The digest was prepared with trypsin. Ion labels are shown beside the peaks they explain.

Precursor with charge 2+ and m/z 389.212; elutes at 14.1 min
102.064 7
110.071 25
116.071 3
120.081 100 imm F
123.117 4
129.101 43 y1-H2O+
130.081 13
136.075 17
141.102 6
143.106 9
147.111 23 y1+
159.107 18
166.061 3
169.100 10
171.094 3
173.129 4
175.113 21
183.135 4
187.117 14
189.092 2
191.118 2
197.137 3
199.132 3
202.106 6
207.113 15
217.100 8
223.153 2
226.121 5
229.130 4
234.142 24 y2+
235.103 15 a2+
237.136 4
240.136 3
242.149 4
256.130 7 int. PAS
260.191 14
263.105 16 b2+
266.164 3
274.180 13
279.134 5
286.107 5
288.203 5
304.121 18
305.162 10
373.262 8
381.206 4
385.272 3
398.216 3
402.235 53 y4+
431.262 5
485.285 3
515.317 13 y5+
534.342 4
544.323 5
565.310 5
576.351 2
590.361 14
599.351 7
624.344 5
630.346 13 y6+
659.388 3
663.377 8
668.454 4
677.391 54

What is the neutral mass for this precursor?
Taking the proton mass 1.00728 off the m/z and then multiplying by 2 gives 776.409 Da.

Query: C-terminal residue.
The residue is lysine (K).

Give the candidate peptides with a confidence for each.
1. FDIPASK: 98%

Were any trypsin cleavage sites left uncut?
Count: 0.

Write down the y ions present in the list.
y1, y2, y4, y5 and y6.